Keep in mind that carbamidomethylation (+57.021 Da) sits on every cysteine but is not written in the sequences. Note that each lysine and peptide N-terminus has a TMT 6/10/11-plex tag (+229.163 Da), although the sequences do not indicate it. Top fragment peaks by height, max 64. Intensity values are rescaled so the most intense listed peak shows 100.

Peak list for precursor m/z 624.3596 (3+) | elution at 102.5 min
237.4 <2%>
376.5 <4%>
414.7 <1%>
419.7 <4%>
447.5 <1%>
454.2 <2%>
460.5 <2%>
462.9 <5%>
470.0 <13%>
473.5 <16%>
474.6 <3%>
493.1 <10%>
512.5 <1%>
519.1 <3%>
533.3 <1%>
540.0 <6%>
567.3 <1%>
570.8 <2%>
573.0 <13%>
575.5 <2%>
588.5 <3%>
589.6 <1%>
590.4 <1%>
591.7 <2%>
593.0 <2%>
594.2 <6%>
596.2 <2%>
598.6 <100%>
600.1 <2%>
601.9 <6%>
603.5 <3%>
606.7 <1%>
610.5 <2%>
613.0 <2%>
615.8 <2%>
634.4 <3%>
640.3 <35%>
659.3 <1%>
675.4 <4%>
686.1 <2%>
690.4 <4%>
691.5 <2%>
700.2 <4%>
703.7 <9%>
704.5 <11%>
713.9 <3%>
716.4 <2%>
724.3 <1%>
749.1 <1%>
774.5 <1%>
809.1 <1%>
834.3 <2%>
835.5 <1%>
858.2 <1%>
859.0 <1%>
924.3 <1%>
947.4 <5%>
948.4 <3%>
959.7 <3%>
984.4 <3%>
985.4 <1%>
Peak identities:
376.5 → y1
462.9 → y6++
473.5 → y2
591.7 → b8++
690.4 → y4
691.5 → y4 13C
700.2 → b10++
Best candidate: VQLTYLPHGCPK (prob. 90%)
Modified residues: only the fixed ones
Calculated mass: 1870.0541 Da
Mass error: +1.5 ppm
Matched intensity: 11%
Bond coverage: 4 of 11
Protein match: Inositol hexakisphosphate and diphosphoinositol-pentakisphosphate kinase 2 (PPIP5K2, O43314)
Position in protein: 479-490
Measured neutral mass: 1870.057 Da

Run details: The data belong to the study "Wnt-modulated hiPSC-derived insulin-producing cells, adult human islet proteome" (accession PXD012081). The sample material stems from Homo sapiens. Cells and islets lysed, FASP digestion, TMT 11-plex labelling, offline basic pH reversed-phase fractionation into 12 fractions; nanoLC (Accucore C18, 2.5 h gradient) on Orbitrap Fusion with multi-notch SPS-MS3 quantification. The sample: run type: fraction series; material: hiPSC-derived pancreatic endocrine cells and adult pancreatic islets (mixed in TMT pool); extract: basic pH reversed-phase peptide fraction. Protease used: trypsin. MS2 spectra: CID, acquired on Orbitrap Fusion. Fragment masses are of low resolution, good to about 0.5 m/z.